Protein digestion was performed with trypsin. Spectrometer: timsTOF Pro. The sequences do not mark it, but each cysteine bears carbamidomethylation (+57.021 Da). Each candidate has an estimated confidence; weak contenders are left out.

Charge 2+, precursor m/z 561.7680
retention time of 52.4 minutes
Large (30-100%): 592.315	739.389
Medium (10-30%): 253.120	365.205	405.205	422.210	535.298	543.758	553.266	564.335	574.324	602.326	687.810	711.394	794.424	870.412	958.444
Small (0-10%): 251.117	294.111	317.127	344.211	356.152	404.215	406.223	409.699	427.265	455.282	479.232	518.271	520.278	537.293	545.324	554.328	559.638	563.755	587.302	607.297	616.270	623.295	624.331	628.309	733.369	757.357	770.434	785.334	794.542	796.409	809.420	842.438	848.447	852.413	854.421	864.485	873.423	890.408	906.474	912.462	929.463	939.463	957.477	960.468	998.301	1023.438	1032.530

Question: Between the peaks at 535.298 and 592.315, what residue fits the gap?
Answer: The spacing of 57.017 matches glycine (G), whose residue mass is 57.021.

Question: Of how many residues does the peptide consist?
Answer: It has 11 residues.

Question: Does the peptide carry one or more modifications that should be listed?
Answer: Nope.

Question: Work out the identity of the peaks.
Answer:
- 253.12: y(2)
- 422.21: b(5)
- 479.23: b(10)^2
- 535.30: b(6)
- 553.27: p-17^2
- 592.32: b(7)
- 711.39: a(8)
- 739.39: b(8)
- 852.41: b(9)-18
- 870.41: b(9)
- 929.46: a(10)
- 939.46: b(10)-18
- 957.48: b(10)

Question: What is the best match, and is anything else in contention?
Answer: HGGLGLGFMSF
Estimated confidence: fairly high
Lower-ranked matches: nothing close

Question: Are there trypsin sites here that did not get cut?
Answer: None were missed.